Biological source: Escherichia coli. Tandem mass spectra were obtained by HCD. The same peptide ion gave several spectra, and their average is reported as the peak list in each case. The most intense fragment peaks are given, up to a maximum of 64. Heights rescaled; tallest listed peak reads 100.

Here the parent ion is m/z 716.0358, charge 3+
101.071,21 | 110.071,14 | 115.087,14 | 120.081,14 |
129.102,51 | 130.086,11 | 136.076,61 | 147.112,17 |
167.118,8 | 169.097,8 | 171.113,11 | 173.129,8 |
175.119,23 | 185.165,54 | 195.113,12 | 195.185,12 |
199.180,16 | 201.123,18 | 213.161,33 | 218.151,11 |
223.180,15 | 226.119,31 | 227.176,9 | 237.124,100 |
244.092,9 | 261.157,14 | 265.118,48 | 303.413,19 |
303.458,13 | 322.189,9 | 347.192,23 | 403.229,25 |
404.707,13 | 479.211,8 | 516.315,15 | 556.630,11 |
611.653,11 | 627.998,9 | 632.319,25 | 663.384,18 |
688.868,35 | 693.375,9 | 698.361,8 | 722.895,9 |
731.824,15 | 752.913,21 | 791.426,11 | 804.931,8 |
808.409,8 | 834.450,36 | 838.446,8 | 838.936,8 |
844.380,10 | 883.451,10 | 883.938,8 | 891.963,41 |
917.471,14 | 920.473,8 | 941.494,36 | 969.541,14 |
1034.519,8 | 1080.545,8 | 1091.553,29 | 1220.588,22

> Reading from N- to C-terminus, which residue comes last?
The residue is arginine (R).

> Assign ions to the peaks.
237.124 a2 | 136.076 immonium Y | 265.118 b2 | 891.963 y14^2 | 834.450 y13^2 | 941.494 y15^2 | 688.868 y11^2 | 632.319 y10^2 | 175.119 y1 | 347.192 y5^2 | 752.913 y12^2 | 199.180 internal-LL-CO | 120.081 immonium F | 404.707 y6^2 | 883.451 b7 | 693.375 y5 | 627.998 y15^3 | 227.176 internal-LL | 808.409 y6 | 479.211 b4

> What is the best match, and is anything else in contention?
#1 TYVDYKINLLDDNRFTR | 0.99